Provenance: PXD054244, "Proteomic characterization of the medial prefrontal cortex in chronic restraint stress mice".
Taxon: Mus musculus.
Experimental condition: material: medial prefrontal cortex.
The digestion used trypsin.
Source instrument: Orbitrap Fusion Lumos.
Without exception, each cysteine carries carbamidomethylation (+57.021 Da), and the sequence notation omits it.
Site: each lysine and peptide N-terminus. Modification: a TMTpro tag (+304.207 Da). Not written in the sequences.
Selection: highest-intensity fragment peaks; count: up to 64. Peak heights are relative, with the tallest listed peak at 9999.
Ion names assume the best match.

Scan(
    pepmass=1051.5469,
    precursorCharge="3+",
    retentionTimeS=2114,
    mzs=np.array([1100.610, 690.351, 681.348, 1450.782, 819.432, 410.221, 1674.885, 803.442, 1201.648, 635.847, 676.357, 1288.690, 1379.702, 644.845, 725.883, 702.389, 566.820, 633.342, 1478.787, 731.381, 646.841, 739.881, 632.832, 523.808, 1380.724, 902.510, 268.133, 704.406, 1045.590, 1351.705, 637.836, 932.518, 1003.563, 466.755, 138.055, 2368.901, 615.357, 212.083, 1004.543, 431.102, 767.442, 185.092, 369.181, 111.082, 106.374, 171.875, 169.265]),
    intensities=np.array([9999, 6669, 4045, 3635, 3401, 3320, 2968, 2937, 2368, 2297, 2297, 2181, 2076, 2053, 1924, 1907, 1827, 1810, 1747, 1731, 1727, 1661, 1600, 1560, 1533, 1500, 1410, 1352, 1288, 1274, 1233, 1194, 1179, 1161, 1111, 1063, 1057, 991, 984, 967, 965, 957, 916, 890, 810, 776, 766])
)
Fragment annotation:
internal PS: 185.092
b4++: 410.221
b5++: 466.755
b7++: 566.820
y6: 615.357
y13-H2O++: 635.847
b8-H2O++: 637.836
y13++: 644.845
b8++: 646.841
b9-H2O++: 681.348
b9++: 690.351
y7: 702.389
b3: 704.406
b10-NH3++: 731.381
b10++: 739.881
y8: 803.442
b4: 819.432
y9: 902.510
b5: 932.518
y10: 1003.563
b6: 1045.590
y11: 1100.610
y12: 1201.648
y13: 1288.690
a9: 1351.705
b9: 1379.702
b10: 1478.787
y17: 1674.885
Potential peptides:
1. RQDDLISCSVPSTTSTPTVTSAAGLQR (very high)
Modified residues: only the fixed ones
Chemical formula: C124[13C]7H223N37[15N]2O48S
Share of listed intensity explained: 72%
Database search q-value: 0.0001
Precursor neutral mass: 3151.619 Da